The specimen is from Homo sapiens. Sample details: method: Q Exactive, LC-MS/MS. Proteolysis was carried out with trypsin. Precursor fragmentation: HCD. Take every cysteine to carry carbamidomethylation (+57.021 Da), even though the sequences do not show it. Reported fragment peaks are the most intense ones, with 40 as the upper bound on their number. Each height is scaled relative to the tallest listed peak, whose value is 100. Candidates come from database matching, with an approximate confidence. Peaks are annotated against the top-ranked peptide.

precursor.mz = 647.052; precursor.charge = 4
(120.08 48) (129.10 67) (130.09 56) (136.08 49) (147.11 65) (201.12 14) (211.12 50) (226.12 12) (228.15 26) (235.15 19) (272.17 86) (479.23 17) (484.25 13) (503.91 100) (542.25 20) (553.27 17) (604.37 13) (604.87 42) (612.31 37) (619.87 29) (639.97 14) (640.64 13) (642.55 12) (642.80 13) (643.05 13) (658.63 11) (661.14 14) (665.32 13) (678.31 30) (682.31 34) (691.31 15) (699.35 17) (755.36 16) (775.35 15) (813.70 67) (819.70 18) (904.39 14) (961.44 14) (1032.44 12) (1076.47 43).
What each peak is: y1 (147.11), y5 (553.27), y13++ (755.36), y13+++ (503.91), y14+++ (542.25), y17+++ (658.63), b2 (228.15), b6 (612.31), b7 (699.35), b9 (961.44), b10 (1076.47), b17+++ (639.97), b18+++ (678.31), b21+++ (775.35), b22+++ (813.70), y1-H2O (129.10), y1-NH3 (130.09), y12-NH3++ (665.32), b2-NH3 (211.12), precursor-H2O++++ (642.55), precursor-NH3++++ (642.80), imm F (120.08), imm Y (136.08), precursor-NH3++++ iso1 (643.05)
Hits:
1) ARPATDSFDDYPPRRGDDSFGDK: 0.90
Elemental formula: C110H161N33O40
Residues the ladder does not order: A1-R2, P3-D6, F8-D9, Y11-D17, S19-G21